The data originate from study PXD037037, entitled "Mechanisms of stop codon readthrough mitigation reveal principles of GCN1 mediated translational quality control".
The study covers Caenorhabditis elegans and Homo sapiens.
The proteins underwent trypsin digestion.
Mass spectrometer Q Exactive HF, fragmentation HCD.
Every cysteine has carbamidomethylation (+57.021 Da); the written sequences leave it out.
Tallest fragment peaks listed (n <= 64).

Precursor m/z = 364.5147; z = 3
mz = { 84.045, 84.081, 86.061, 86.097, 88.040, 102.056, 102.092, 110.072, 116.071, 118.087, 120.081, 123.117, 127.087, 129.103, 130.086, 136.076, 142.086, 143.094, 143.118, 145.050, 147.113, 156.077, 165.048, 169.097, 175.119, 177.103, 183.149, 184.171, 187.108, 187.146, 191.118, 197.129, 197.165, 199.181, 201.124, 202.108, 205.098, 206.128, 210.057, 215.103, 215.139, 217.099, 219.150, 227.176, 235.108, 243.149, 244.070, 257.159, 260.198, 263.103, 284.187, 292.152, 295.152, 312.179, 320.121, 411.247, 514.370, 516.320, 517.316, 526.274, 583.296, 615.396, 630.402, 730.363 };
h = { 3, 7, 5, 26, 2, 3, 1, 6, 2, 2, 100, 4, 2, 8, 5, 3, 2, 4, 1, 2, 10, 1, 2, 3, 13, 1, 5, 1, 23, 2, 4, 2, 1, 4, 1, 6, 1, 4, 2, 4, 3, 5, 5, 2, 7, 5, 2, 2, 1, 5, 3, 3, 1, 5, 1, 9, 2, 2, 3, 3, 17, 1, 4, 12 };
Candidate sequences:
  FDVFGDVHR (prob. 0.99)
Modifications: none; Formula: C50H70N14O14; Error: +2.4 ppm; Order not shown by the fragments: F1-D2
Peaks accounted for: 120.081: imm. F; 187.108: internal-DV-CO; 583.296: y5; 175.119: y1; 730.363: y6; 411.247: y3; 235.108: a2; 110.072: imm. H; 263.103: b2; 312.179: y2; 215.103: internal-DV; 206.128: y3++; 526.274: y4; 292.152: y5++; 88.040: imm. D; 295.152: y2-NH3; 177.103: internal-FG-CO; 205.098: internal-FG